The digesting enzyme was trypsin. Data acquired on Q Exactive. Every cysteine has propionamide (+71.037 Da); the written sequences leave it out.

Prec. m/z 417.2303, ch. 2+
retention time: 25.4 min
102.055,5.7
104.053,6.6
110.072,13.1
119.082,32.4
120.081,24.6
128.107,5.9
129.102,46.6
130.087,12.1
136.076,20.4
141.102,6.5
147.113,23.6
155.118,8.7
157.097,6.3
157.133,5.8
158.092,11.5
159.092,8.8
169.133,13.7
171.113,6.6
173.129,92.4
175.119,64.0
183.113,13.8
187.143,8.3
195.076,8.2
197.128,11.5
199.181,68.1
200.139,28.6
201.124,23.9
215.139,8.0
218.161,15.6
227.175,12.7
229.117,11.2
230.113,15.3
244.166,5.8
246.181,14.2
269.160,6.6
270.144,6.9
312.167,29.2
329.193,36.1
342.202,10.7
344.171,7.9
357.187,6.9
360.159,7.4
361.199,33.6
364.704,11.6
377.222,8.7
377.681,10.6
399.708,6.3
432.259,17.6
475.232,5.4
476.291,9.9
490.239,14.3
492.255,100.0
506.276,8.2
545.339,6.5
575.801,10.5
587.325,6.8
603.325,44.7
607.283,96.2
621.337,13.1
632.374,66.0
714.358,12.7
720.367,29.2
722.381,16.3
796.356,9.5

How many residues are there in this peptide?
It has 7 residues.

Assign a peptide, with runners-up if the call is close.
LLDYPGR
Chance of being right: 99%

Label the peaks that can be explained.
y4+ at 492.255, y5+ at 607.283, a2+ at 199.181, y1+ at 175.119, y3+ at 329.193, y3-NH3+ at 312.167, y6+ at 720.367, imm Y at 136.076, b2+ at 227.175, y1-NH3+ at 158.092, b3+ at 342.202, y4-NH3+ at 475.232

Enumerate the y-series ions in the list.
y1, y3, y4, y5 and y6.

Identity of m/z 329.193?
The ion observed at m/z 329.193 is y3+. It represents the last 3 residues (PGR), charge 1+.

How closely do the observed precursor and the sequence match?
The error is +2.1 ppm relative to the theoretical m/z of 417.2294.

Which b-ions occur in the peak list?
b2 and b3.